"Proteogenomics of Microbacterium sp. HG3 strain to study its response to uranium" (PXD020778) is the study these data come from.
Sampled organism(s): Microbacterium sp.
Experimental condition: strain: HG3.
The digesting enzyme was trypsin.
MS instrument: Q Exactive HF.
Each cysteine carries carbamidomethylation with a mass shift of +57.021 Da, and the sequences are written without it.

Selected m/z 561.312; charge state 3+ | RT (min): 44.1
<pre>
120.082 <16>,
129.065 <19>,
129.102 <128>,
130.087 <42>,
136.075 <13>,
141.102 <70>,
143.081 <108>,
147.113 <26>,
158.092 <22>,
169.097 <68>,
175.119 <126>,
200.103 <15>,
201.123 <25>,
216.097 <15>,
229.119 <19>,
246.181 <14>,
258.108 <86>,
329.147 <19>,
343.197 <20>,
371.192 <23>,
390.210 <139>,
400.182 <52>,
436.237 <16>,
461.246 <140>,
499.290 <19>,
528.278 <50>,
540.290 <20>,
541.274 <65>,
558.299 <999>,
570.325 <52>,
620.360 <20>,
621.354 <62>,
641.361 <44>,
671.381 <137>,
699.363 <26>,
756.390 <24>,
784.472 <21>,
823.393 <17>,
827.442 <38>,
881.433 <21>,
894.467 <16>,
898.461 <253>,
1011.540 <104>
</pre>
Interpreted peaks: 175.119 = y1, 390.210 = y4, 461.246 = y5, 558.299 = y6, 671.381 = y7, 784.472 = y8, 143.081 = b2, 258.108 = b3, 371.192 = b4, 499.290 = b5, 570.325 = b6, 699.363 = b7, 898.461 = b9, 1011.540 = b10, 158.092 = y1-NH3, 540.290 = y6-H2O, 541.274 = y6-NH3, 881.433 = b9-NH3, 343.197 = a4, 129.065 = internal GA, 141.102 = internal PA-CO, 169.097 = internal PA, 200.103 = internal QA, 201.123 = internal DL-CO, 216.097 = internal ASG, 229.119 = internal DL, 329.147 = internal AEQ, 400.182 = internal AEQA
Call: AADLKAEQALLPASGAR (0.99)
Formula: C72H124N22O24; Cleavages seen: 12 of 16; Precursor neutral mass: 1680.914 Da; Residues whose order the peaks leave open: Q8-A9, S14-A16